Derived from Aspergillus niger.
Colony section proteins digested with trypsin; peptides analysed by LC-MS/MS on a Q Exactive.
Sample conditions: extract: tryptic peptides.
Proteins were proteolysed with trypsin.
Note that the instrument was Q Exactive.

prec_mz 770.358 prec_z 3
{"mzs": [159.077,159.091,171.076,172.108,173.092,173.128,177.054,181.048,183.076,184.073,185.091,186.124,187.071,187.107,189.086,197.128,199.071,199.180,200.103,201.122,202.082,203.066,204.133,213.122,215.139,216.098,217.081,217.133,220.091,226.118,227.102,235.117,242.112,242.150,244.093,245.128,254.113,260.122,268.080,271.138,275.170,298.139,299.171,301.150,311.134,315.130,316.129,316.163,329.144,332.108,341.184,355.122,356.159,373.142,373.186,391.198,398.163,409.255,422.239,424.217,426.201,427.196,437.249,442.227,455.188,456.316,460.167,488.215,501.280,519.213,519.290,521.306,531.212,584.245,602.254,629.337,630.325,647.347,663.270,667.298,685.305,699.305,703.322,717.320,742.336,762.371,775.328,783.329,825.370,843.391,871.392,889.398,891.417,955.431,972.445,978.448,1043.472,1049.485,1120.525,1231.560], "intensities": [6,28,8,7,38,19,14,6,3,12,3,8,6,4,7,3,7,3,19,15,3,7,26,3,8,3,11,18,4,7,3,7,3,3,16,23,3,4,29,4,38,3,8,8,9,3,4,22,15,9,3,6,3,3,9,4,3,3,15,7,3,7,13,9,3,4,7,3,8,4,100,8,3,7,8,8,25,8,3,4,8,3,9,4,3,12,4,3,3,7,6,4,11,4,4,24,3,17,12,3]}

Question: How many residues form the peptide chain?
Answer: It contains 23 residues.

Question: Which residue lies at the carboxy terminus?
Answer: Lysine, K.

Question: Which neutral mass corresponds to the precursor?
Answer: Using (m/z − 1.00728) × 3, the mass is 2308.052 Da.

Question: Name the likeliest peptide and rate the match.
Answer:
* TASSLGGEWTAQAASEDQPFAGK - confident, 99%

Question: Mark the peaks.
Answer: 159.077 is internal AS, 159.091 is immonium W, 172.108 is internal AQ-CO, 173.092 is b_2, 173.128 is internal SL-CO, 186.124 is y_2-H2O, 187.071 is internal GE, 187.107 is y_2-NH3, 189.086 is internal SE-CO, 199.071 is internal SE-H2O, 200.103 is internal AQ, 201.122 is internal SL, 204.133 is y_2, 216.098 is internal DQ-CO, 217.081 is internal SE, 217.133 is internal PF-CO, 226.118 is internal QP, 242.112 is b_3-H2O, 244.093 is internal DQ, 245.128 is internal PF, 260.122 is b_3, 271.138 is internal AQA, 275.170 is y_3, 301.150 is internal TAQ, 316.129 is internal EW, 316.163 is internal PFA, 329.144 is b_4-H2O, 332.108 is internal SED, 373.186 is internal QPF, 422.239 is y_4, 442.227 is b_5-H2O, 460.167 is internal SEDQ, 488.215 is internal EWTA, 519.290 is y_5, 630.325 is y_6-NH3, 647.347 is y_6, 685.305 is b_8-H2O, 703.322 is b_8, 762.371 is y_7, 871.392 is b_9-H2O, 889.398 is b_9, 891.417 is y_8, 972.445 is b_10-H2O, 978.448 is y_9, 1043.472 is b_11-H2O, 1049.485 is y_10, 1120.525 is y_11, 1231.560 is y_12-NH3

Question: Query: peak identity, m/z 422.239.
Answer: You are looking at y_4 at m/z 422.239, which corresponds to the last 4 residues (FAGK), charge 1+.

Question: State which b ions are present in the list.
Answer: b2, b3, b8 and b9.